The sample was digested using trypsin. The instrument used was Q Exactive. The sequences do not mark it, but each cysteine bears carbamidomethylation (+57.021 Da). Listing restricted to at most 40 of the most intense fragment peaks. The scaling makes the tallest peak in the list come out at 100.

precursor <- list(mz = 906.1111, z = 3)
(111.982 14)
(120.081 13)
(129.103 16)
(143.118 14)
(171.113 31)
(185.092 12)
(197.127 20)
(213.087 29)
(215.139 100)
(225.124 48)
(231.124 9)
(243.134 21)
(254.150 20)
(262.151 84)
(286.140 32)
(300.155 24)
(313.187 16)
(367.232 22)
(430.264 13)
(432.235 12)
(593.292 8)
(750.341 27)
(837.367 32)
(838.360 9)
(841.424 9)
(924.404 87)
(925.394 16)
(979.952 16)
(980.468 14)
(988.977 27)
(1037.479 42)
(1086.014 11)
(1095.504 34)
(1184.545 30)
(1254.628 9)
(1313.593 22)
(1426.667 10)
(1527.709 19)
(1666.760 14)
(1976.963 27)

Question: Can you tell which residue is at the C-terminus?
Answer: Arginine, symbol R.

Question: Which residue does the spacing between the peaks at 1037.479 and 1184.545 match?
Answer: The gap comes to 147.066. The residue that fits is phenylalanine (F), residue mass 147.068.

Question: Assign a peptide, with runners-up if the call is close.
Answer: ELGLDPDPSKHTIEFLSSGTSQDSR [almost certain]

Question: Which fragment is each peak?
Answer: 120.081 -> imm(F), 143.118 -> internal LG-CO, 171.113 -> internal LG, 185.092 -> internal PS, 213.087 -> internal DP, 215.139 -> a2, 225.124 -> b2-H2O, 243.134 -> b2, 262.151 -> y2, 286.140 -> internal GLD, 300.155 -> b3, 313.187 -> internal PSK, 750.341 -> y7, 837.367 -> y8, 924.404 -> y9, 980.468 -> y18-NH3++, 988.977 -> y18++, 1037.479 -> y10, 1086.014 -> y20-H2O++, 1184.545 -> y11, 1313.593 -> y12, 1426.667 -> y13, 1527.709 -> y14, 1976.963 -> y18

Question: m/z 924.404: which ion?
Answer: The signal at m/z 924.404 corresponds to y9, namely the last 9 residues (SSGTSQDSR), charge 1+.

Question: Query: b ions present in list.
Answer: b2 and b3.

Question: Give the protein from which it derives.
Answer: Oligopeptide ABC transporter substrate-bindingprotein (TPE_2092, S6A4N0, Treponema pedis), residues 376 to 400.

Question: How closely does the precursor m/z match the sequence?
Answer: The calculated m/z is 906.1069, so the error is +4.7 ppm.